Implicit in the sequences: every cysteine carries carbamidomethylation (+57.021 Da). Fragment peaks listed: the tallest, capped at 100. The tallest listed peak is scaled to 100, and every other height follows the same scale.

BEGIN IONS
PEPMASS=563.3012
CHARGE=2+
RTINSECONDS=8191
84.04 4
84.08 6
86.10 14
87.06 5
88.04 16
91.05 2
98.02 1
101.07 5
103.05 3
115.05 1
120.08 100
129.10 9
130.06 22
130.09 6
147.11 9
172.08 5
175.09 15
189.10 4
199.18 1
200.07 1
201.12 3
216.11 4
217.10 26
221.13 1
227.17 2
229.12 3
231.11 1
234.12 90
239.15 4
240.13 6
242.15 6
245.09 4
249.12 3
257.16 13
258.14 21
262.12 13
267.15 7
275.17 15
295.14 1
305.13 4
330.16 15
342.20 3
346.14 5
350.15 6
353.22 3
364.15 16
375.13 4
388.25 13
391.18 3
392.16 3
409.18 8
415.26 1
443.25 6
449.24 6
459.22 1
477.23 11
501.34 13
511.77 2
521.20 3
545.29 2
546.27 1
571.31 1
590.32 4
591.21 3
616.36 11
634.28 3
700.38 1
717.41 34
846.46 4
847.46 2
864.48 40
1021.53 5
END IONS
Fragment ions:
  84.04 imm. Q-NH3
  84.08 imm. K-NH3
  86.10 imm. L/I
  87.06 a1
  88.04 imm. D
  101.07 imm. Q
  120.08 imm. F
  129.10 y1-H2O
  130.09 y1-NH3
  147.11 y1
  199.18 internal-LL-CO
  201.12 internal-DL-CO
  221.13 internal-FT-CO
  227.17 internal-LL
  229.12 internal-DL
  231.11 internal-FT-H2O
  234.12 a2
  242.15 internal-LQ
  245.09 b2-NH3
  249.12 internal-FT
  257.16 y2-H2O
  258.14 y2-NH3
  262.12 b2
  267.15 internal-FF-CO
  275.17 y2
  295.14 internal-FF
  330.16 internal-TDL
  342.20 internal-DLL
  346.14 internal-FTD-H2O
  364.15 internal-FTD
  388.25 y3
  391.18 b3-H2O
  392.16 b3-NH3
  409.18 b3
  443.25 internal-TDLL
  477.23 internal-FTDL
  501.34 y4
  616.36 y5
  700.38 y6-NH3
  717.41 y6
  846.46 y7-H2O
  847.46 y7-NH3
  864.48 y7
Proposed sequence: NFFTDLLQK [confident, 99%]
Molecular formula: C53H80N12O15 | Bond coverage: 7 of 8 | Species: Mytilus edulis | Order taken from the database: N1-F2

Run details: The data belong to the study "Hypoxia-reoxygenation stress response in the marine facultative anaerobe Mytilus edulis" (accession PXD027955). The sample was obtained from Mytilus edulis. Proteins were cut into peptides with trypsin. Mass spectrometer used: Q Exactive.